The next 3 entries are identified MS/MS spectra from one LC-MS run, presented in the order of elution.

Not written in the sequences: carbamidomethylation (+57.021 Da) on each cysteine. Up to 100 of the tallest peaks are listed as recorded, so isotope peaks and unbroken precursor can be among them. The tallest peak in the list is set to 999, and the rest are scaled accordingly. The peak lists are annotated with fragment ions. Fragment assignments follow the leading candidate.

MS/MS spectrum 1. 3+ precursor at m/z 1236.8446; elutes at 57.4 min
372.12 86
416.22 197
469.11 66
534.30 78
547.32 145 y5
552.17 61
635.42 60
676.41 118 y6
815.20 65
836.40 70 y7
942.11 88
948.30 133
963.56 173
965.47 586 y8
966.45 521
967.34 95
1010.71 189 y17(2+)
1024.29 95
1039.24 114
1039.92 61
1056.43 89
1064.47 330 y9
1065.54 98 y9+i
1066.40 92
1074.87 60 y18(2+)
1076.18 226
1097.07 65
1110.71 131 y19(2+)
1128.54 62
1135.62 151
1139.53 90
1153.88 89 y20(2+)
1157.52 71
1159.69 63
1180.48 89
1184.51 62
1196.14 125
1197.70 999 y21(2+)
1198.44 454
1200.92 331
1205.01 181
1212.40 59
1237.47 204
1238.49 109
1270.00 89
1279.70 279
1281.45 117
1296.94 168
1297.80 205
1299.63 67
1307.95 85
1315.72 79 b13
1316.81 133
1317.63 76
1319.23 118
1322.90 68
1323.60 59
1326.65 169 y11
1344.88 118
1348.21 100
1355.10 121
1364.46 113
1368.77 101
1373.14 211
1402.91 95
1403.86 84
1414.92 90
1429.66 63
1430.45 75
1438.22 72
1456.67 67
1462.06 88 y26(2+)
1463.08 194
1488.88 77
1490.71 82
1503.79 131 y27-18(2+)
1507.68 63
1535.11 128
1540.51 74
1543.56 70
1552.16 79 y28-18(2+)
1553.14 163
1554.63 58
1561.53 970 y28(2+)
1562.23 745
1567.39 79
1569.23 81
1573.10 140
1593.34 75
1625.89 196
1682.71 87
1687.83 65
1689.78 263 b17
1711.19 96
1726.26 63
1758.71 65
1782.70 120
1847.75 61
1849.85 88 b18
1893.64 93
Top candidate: STASIQPTSDDLVSSAECSSDDEDFVECEPSTDK (prob. 90%)
Calculated mass: 3707.5098 Da; Precursor error: +0.6 ppm; Bond coverage: 14 of 33

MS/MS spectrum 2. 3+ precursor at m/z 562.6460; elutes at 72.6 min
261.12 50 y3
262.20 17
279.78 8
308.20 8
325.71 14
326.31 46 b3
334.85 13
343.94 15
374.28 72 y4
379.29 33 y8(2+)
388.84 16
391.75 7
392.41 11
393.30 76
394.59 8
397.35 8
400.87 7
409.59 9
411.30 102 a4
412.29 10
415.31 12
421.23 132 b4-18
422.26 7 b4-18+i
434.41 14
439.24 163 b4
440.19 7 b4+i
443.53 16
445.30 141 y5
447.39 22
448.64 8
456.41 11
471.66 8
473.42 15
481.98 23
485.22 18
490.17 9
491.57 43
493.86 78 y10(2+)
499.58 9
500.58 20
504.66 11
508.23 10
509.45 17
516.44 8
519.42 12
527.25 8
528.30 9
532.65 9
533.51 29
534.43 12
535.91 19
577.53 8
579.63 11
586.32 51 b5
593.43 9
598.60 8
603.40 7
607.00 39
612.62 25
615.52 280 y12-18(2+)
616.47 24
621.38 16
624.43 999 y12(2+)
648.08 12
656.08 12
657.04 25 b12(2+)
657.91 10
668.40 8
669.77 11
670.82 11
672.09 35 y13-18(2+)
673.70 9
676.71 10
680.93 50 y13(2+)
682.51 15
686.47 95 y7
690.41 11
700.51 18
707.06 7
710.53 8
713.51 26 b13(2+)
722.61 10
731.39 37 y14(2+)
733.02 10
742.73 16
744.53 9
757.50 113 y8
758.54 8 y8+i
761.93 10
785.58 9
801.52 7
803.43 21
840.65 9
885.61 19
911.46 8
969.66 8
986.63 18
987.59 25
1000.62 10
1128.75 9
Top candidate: [-17.0265]-QLTIFNTQAQIAIGGK (prob. 99%)
Calculated mass: 1684.9148 Da; Precursor error: +0.8 ppm; Bond coverage: 10 of 15

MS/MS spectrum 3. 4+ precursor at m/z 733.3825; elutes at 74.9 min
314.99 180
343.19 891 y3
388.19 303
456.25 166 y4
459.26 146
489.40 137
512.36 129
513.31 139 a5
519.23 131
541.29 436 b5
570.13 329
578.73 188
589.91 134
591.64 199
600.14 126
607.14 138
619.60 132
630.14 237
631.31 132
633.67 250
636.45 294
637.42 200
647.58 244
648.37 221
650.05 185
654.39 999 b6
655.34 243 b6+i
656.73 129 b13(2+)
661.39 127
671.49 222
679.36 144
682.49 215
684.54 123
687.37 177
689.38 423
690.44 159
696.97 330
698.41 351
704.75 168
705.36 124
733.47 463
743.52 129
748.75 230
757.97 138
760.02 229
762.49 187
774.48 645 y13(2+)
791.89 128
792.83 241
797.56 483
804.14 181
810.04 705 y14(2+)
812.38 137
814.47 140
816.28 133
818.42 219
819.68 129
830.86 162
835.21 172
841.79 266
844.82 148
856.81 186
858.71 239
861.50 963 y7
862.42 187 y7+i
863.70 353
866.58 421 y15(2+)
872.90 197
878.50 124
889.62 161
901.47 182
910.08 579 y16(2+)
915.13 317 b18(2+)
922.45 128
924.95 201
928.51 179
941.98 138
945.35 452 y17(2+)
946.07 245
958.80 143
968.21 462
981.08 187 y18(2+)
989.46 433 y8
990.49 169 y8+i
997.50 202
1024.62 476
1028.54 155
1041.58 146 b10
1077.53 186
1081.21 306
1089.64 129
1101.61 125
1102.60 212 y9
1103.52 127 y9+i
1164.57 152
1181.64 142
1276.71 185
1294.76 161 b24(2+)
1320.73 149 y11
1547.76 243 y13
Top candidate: GEQILLSDNAASLAVQAFLQMCNLPVK (prob. 99%)
Calculated mass: 2929.5042 Da; Precursor error: -1.1 ppm; Bond coverage: 14 of 26; Organism: Mus musculus

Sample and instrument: Organisms in this study: Mus musculus and Rattus norvegicus. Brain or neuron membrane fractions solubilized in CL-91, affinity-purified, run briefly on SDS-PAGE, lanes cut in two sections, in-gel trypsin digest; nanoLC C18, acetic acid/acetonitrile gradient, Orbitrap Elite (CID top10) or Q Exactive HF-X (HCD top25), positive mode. The sample: material: brain membrane fraction; treatment: affinity purification with anti-NRX3; method: Orbitrap Elite, CID top10. Cleaved with trypsin. Fragments were measured at unit resolution, so match them within 0.5 m/z.